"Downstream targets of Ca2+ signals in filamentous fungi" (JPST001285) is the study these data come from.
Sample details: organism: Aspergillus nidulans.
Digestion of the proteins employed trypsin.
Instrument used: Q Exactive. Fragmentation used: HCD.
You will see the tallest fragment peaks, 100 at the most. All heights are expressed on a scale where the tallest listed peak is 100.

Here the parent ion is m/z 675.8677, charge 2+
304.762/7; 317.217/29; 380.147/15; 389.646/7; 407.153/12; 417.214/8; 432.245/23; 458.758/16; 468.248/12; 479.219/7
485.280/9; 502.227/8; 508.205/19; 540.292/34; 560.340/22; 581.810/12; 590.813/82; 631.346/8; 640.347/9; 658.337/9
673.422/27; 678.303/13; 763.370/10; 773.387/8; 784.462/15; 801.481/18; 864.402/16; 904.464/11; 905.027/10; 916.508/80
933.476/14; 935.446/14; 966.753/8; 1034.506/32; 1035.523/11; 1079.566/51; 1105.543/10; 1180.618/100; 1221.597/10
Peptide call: AVTYDQIKDAVK, 99%
Chemical formula: C60H99N15O20 | Theoretical neutral mass: 1349.7191 Da | Observed mass: 1349.721 Da
Fragment assignments:
ion	m/z
y3	317.217
int. TYD	380.147
int. YDQ	407.153
b4-H2O	417.214
y4	432.245
y8²⁺	458.758
int. TYDQ	508.205
y9²⁺	540.292
y5	560.340
y10-H2O²⁺	581.810
y10²⁺	590.813
y11-H2O²⁺	631.346
y11²⁺	640.347
y6	673.422
b6	678.303
b7-H2O	773.387
y7-NH3	784.462
y7	801.481
y8	916.508
b9	1034.506
y9	1079.566
b10	1105.543
y10	1180.618